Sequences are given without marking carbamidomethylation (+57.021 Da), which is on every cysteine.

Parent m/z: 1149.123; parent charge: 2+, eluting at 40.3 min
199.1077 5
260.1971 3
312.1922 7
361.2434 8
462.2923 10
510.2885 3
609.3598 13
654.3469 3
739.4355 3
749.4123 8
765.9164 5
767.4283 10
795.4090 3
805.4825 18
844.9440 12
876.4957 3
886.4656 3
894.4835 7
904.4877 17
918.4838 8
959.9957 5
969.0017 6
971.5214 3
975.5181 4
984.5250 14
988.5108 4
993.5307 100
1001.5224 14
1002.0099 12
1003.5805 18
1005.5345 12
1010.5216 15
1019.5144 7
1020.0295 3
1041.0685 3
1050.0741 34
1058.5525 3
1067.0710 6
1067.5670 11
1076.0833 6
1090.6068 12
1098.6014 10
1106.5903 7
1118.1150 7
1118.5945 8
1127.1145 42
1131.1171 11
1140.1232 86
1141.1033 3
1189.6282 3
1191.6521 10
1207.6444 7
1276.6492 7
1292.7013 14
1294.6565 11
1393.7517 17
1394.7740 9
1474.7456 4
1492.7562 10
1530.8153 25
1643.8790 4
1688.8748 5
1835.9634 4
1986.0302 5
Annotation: b2 = 199.1077, y2 = 260.1971, b3 = 312.1922, y3 = 361.2434, y4 = 462.2923, b5 = 510.2885, y5 = 609.3598, b7 = 654.3469, a8 = 739.4355, b8-H2O = 749.4123, y14 2+ = 765.9164, b8 = 767.4283, b16 2+ = 795.4090, y7 = 805.4825, b17 2+ = 844.9440, a9 = 876.4957, b9-H2O = 886.4656, y17 2+ = 894.4835, b9 = 904.4877, b18 2+ = 918.4838, b19-H2O 2+ = 959.9957, b19 2+ = 969.0017, y19-H2O 2+ = 984.5250, y19 2+ = 993.5307, y9 = 1003.5805, b10 = 1005.5345, b20-H2O 2+ = 1010.5216, b20 2+ = 1019.5144, y20-H2O 2+ = 1041.0685, y20 2+ = 1050.0741, b21-H2O 2+ = 1067.0710, b21-H2O 2+ M+1 = 1067.5670, b21 2+ = 1076.0833, y10 = 1090.6068, y21 2+ = 1098.6014, b11 = 1106.5903, p-H2O 2+ = 1140.1232, b12-H2O = 1189.6282, y11 = 1191.6521, b12 = 1207.6444, b13-H2O = 1276.6492, y12 = 1292.7013, b13 = 1294.6565, y13 = 1393.7517, b15-H2O = 1474.7456, b15 = 1492.7562, y14 = 1530.8153, y15 = 1643.8790, b17 = 1688.8748, b18 = 1835.9634, y19 = 1986.0302
Top candidate: TPLPTGSIHTTTSPTPVFTTLK
Estimated confidence: 0.99
Lower-ranked matches: none close
Chemical formula: C104H169N25O33; Calculated mass: 2296.2315 Da; Precursor neutral mass: 2296.231 Da; Residues the ladder does not order: P4-T5, G6-S7, P14-T15

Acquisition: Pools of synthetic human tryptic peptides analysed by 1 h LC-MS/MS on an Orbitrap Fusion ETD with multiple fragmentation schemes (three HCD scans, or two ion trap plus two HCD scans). The sample: run type: standard. Fragment ions were generated by HCD. Origin: chemical peptide synthesis.